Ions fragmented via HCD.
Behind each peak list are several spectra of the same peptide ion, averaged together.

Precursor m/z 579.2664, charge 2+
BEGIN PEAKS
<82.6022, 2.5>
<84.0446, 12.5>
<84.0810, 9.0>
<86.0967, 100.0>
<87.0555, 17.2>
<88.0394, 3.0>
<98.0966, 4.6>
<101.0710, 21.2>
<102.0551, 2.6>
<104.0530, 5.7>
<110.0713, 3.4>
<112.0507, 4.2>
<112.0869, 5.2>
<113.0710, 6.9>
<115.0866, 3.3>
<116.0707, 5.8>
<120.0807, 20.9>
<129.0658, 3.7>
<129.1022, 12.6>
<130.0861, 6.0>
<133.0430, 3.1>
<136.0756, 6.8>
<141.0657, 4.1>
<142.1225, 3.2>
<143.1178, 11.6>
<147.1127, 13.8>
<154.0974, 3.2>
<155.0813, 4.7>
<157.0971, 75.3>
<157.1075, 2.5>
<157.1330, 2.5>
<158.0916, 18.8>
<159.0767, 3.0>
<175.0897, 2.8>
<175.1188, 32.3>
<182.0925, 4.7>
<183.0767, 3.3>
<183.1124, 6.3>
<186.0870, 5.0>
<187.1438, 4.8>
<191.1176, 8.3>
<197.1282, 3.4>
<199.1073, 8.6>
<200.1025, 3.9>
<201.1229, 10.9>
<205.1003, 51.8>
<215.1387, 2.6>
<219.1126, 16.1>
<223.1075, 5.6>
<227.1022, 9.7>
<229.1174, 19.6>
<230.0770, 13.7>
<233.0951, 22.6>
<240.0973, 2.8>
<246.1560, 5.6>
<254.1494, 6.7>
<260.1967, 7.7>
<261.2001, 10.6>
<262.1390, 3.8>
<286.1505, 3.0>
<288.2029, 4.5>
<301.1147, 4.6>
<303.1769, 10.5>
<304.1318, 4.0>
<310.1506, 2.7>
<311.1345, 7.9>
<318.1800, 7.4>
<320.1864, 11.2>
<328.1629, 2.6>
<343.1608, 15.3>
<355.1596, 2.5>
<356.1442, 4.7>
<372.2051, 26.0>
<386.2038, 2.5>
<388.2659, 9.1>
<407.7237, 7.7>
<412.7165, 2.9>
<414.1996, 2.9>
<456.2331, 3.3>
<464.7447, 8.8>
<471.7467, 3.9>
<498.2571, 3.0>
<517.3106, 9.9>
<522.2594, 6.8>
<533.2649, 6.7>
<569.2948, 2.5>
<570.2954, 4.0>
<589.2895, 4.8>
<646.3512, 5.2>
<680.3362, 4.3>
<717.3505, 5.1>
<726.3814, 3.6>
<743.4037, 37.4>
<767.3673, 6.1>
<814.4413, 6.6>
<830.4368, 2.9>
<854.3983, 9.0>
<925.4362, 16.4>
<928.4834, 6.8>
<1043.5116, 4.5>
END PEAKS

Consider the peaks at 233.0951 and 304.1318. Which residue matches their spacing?
A residue mass of 71.0371, that of alanine (A), matches the observed gap of 71.0367.

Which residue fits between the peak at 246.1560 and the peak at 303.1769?
The difference is 57.0209, which corresponds to glycine (G), residue mass 57.0215.

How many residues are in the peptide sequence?
It has 11 residues.

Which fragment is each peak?
y1 +R = 175.1188, y2 +A = 246.1560, y3 +G = 303.1769, y5 +TE = 533.2649, y6 +F = 680.3362, y7 +S = 767.3673, y8 +S = 854.3983, y9 +A = 925.4362, b2 +TM = 233.0951, b3 +A = 304.1318, y1-H2O = 157.1075, y1-NH3 = 158.0916, y3-NH3 = 286.1505, a2 = 205.1003, imm E-H2O = 84.0446, imm E = 102.0551, imm M = 104.0530, imm R-NH3 = 112.0869, imm F = 120.0807

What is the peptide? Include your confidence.
TMASSFTEGAR
Match confidence: secure

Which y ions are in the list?
y1, y2, y3, y5, y6, y7, y8 and y9.